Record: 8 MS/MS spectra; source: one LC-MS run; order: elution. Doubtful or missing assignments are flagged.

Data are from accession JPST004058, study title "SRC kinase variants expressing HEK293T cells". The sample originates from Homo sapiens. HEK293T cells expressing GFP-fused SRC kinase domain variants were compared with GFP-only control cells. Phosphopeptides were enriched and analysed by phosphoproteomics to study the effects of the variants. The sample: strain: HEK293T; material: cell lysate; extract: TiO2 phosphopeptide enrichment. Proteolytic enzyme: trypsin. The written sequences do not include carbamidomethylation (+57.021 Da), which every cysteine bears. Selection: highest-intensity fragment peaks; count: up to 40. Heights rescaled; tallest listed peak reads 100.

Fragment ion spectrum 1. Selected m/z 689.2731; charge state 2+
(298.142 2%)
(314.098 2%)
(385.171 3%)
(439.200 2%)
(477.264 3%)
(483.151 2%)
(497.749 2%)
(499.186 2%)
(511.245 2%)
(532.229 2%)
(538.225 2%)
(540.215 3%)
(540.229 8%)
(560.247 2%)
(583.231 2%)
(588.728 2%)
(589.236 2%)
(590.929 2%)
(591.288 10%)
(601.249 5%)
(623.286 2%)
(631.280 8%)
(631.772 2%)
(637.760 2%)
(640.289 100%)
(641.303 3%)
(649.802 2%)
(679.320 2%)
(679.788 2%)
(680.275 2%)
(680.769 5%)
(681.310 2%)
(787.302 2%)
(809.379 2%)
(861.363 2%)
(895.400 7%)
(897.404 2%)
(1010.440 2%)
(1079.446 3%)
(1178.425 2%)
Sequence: LSDS(ph)ESDDSKSK 0.35; LSDSES(ph)DDSKSK 0.10
The doubt is over which residue is modified.
Matched peaks, taking the likeliest candidate: 640.289 precursor-H3PO4^2; 540.229 y10-H3PO4^2; 895.400 y8; 680.769 precursor-NH3^2; 601.249 b6-H3PO4; 385.171 b4-H3PO4; 1079.446 y10-H3PO4; 483.151 b4; 439.200 y8-H2O^2; 679.320 y6; 298.142 b3-H2O; 680.275 precursor-H2O^2

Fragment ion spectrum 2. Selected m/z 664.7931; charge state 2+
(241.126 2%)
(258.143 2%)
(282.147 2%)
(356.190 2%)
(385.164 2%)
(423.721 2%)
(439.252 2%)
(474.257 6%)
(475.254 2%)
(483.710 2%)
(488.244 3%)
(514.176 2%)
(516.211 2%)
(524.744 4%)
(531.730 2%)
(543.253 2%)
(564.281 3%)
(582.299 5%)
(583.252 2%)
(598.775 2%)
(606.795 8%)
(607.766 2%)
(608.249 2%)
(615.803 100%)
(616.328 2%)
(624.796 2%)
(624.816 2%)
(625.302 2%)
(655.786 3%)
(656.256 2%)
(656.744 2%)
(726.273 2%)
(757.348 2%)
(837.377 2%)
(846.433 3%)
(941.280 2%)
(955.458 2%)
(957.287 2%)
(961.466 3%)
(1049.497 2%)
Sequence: S(ph)LSDSREPTEK 0.95
Precursor mass error: +4.5 ppm
Matched peaks: 615.803 precursor-H3PO4^2; 474.257 y4; 524.744 y9^2; 846.433 y7; 655.786 precursor-H2O^2; 961.466 y8; 757.348 b7-H3PO4; 726.273 b6; 423.721 y7^2; 258.143 y2-H2O; 955.458 b9-H3PO4

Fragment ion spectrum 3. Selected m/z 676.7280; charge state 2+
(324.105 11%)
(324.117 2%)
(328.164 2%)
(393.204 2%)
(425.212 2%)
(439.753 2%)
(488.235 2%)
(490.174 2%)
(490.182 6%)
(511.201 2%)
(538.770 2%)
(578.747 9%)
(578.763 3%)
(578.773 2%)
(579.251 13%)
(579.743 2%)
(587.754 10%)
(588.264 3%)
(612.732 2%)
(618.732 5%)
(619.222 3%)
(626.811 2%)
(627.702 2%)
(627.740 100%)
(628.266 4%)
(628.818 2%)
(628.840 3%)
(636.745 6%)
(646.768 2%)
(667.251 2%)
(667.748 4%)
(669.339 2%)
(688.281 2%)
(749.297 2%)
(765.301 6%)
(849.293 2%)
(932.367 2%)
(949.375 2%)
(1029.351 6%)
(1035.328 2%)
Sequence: unknown

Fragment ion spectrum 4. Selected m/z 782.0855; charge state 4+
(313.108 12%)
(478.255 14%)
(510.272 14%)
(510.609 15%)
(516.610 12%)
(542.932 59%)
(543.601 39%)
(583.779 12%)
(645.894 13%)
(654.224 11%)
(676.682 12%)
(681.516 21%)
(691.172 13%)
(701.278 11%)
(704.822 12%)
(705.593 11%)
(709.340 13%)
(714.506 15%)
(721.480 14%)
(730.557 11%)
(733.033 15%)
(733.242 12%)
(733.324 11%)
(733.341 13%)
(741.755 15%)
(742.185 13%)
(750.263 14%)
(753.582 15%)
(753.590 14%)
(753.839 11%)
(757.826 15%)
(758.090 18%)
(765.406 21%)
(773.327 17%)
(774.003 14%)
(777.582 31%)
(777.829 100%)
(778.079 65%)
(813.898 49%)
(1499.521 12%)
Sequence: unassigned

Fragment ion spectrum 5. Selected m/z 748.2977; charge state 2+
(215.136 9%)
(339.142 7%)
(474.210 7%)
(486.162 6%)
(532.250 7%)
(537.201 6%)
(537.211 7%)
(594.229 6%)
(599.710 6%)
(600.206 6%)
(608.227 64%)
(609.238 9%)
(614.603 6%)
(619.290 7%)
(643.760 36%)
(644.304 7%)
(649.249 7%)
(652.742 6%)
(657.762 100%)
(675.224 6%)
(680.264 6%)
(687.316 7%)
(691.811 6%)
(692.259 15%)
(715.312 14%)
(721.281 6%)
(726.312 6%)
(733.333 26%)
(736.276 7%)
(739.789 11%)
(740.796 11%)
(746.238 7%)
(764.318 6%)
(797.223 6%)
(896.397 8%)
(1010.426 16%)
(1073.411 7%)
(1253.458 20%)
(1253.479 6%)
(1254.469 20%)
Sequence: LEY(ph)NYNSHNVY 0.99
Precursor mass error: -0.6 ppm | Termini: one end was not made by the enzyme
Matched peaks: 657.762 b10^2; 608.227 b9^2; 733.333 y6; 1254.469 y9 isotope; 1253.458 y9; 1010.426 y8; 715.312 y6-H2O; 739.789 precursor-NH3^2; 215.136 a2; 896.397 y7; 649.249 b10-NH3^2; 746.238 b5-NH3; 619.290 y5; 339.142 internal NSH; 532.250 y4; 600.206 b4; 599.710 b9-NH3^2; 486.162 b3

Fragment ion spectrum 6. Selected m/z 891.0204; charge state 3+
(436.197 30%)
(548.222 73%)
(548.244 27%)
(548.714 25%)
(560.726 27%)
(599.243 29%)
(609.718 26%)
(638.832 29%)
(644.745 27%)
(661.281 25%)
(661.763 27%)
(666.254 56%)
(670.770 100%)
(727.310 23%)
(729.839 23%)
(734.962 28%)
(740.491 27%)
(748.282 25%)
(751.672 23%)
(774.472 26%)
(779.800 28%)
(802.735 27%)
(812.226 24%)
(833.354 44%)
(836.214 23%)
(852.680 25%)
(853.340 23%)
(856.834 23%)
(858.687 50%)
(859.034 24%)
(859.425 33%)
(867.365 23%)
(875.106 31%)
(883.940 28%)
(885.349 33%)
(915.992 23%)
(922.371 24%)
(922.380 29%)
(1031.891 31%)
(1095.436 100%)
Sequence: unknown

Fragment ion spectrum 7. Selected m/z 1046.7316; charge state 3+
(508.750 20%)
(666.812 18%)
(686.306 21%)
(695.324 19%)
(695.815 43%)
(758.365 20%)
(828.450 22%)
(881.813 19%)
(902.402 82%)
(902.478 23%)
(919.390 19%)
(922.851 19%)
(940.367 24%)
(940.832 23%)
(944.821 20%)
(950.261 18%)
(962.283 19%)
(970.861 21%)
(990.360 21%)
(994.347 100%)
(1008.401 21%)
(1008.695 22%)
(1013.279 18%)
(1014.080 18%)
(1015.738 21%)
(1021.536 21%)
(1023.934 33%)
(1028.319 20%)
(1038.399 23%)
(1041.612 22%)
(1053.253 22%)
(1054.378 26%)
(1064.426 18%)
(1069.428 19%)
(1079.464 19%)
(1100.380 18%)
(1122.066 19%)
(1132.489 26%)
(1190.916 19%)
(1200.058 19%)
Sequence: GEADDEDDDEDGQDNQGTVTEGSS(ph)PAYLK at M+1 0.20; GEADDEDDDEDGQDN(deam)QGTVTEGSSPAY(ph)LK 0.15; GEADDEDDDEDGQDNQGTVTEGSSPAY(ph)LK at M+1 0.10
Matched peaks, taking the likeliest candidate: 902.402 y8; 1023.934 y19^2; 1132.489 y10; 686.306 y13-H2O^2; 1079.464 y20-H2O^2; 962.283 b9; 695.324 y13^2; 666.812 y12^2

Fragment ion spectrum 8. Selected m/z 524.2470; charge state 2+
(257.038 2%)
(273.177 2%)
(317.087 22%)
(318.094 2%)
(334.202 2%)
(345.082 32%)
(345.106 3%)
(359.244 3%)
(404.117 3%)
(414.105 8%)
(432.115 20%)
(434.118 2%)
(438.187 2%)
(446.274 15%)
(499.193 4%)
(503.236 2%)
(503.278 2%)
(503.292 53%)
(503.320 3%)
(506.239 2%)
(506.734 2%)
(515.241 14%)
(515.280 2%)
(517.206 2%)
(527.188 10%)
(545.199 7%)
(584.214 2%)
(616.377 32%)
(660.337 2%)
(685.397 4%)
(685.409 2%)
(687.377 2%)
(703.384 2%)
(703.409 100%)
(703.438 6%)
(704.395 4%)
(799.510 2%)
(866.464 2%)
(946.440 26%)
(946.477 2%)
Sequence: TY(ph)SLGSALR 0.99
Precursor mass error: -0.3 ppm
Matched peaks: 703.409 y7; 503.292 y5; 345.082 b2; 616.377 y6; 946.440 y8; 317.087 a2; 432.115 b3; 446.274 y4; 515.241 precursor-H2O^2; 527.188 b4-H2O; 414.105 b3-H2O; 545.199 b4; 685.397 y7-H2O; 404.117 a3; 359.244 y3; 517.206 a4; 584.214 b5-H2O